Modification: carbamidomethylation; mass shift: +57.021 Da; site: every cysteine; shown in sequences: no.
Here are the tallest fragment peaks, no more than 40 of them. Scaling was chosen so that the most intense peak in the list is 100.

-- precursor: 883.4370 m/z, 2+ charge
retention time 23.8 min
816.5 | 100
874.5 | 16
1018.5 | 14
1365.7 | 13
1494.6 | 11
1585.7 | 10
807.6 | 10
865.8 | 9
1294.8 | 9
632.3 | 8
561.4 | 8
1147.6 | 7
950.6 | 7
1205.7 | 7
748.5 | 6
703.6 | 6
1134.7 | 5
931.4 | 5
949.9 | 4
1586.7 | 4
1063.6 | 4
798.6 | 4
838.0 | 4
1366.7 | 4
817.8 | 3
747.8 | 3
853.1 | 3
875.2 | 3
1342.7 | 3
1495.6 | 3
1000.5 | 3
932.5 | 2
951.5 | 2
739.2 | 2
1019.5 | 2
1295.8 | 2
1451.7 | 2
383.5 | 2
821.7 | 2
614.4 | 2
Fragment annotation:
y4: 561.4
y5 +A: 632.3
y6 +A: 703.6
y7 +L: 816.5
y8 +D: 931.4
y9 +S: 1018.5
y10 +E: 1147.6
y11 +F: 1294.8
y12 +A: 1365.7
y13 +E: 1494.6
y13^2: 747.8
b6: 748.5
b8 +SD: 950.6
b9 +L: 1063.6
b10 +A: 1134.7
b11 +A: 1205.7
b12 +H: 1342.7
b14 +QD: 1585.7
y5-18: 614.4
y7-18: 798.6
y9-18: 1000.5
b3-18: 383.5
y14-18^2 or a7: 807.6
precursor-18^2: 874.5
b8 iso1: 951.5
y9 iso1: 1019.5
y11 iso1: 1295.8
y12 iso1: 1366.7
y13 iso1: 1495.6
b14 iso1: 1586.7
Rank 1: K[+6.0201]HEAFESDLAAHQDR[+6.0201] (high)
Calculated mass: 1764.8582 Da; Cleavages seen: 12 of 14; Neutral mass: 1764.859 Da; Stretches of unproven order: K1-H2, Q13-D14

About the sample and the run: Derived from Mus musculus. Sample details: strain: TtT/GF; material: cultured cells; silac mix: vehicle (light) and TGFβ (heavy); fraction: fraction 8. Digestion was done with trypsin. What were the spectra measured on? LTQ Orbitrap. Fragment masses are of low resolution, good to about 0.5 m/z.